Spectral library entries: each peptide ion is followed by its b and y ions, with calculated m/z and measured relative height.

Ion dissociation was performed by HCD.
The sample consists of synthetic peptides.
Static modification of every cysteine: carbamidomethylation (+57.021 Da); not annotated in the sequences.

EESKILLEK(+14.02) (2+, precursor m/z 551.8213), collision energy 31
161.13,430 y1+
259.09,220 b2+
290.17,250 y2+
346.12,30 b3+
379.26,110 y6++
403.26,400 y3+
422.78,700 y7++
474.22,30 b4+
487.30,160 y8++
516.34,970 y4+
587.30,70 b5+
629.42,1000 y5+
700.39,30 b6+
757.52,210 y6+
813.47,20 b7+
844.55,640 y7+
942.51,40 b8+
973.59,30 y8+

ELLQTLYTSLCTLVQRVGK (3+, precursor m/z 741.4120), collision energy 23
243.13,268 b2+
356.22,122 b3+
484.28,73 b4+
585.32,49 b5+
630.86,73 y11++
681.38,171 y12++
698.41,49 b6+
762.91,634 y13++
819.46,415 y14++
869.98,1000 y15++
934.01,512 y16++
990.55,342 y17++

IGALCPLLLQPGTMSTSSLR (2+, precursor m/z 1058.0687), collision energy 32
171.11,60 b2+
175.12,50 y1+
242.15,250 b3+
355.23,100 b4+
462.27,20 y4+
515.26,100 b5+
563.31,20 y5+
612.32,90 b6+
650.35,40 y6+
725.40,180 b7+
781.39,30 y7+
800.94,60 y15++
838.49,140 b8+
880.96,30 y16++
882.43,20 y8+
939.46,40 y9+
951.57,50 b9+
1036.51,1000 y10+
1079.63,50 b10+
1164.57,390 y11+
1277.65,300 y12+
1390.74,110 y13+
1503.82,20 y14+
1600.87,240 y15+
1760.90,20 y16+

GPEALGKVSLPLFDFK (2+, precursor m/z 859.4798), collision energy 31
147.11,180 y1+
155.08,170 b2+
284.12,380 b3+
294.18,680 y2+
355.16,520 b4+
409.21,290 y3+
468.25,310 b5+
525.27,120 b6+
556.28,220 y4+
597.35,30 y10++
625.86,30 y11++
653.36,160 b7+
669.36,40 y5+
682.40,60 y12++
712.89,30 b14++
717.92,160 y13++
752.43,310 b8+
766.41,1000 y6+
782.44,30 y14++
830.97,50 y15++
839.46,120 b9+
879.50,170 y7+
952.55,370 b10+
966.53,530 y8+
1049.60,20 b11+
1065.60,470 y9+
1162.68,80 b12+
1193.69,160 y10+
1250.71,640 y11+
1309.75,50 b13+
1363.80,180 y12+
1424.78,140 b14+
1434.84,60 y13+
1563.88,20 y14+
1571.85,20 b15+

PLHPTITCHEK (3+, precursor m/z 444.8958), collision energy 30
147.11,240 y1+
174.61,30 b3++
207.11,20 y3++
211.14,100 b2+
223.13,20 b4++
273.66,300 b5++
276.16,160 y2+
287.13,20 y4++
330.20,40 b6++
337.65,130 y5++
348.20,700 b3+
380.72,30 b7++
394.19,50 y6++
413.21,410 y3+
444.72,100 y7++
493.24,580 y8++
546.30,260 b5+
561.77,310 y9++
573.24,400 y4+
593.79,40 b10++
618.31,60 y10++
659.39,70 b6+
674.29,1000 y5+
787.38,390 y6+
888.42,300 y7+
920.47,40 b8+
985.48,420 y8+

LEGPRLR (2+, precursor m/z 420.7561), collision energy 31
175.12,240 y1+
243.13,150 b2+
271.18,50 y4++
288.20,60 y2+
299.69,1000 y5++
300.16,20 b3+
364.21,120 y6++
553.31,70 b5+
598.38,90 y5+
666.39,40 b6+
727.42,50 y6+

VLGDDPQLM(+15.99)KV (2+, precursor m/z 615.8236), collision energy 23
213.16,400 b2+
246.18,110 y2+
270.18,40 b3+
385.21,50 b4+
393.22,90 y3+
500.24,130 b5+
506.30,50 y4+
509.75,100 y9++
557.28,40 b10++
566.29,280 y10++
634.36,10 y5+
725.35,40 b7+
731.41,280 y6+
838.43,60 b8+
846.44,100 y7+
961.47,60 y8+
985.47,110 b9+
1018.49,1000 y9+
1131.57,80 y10+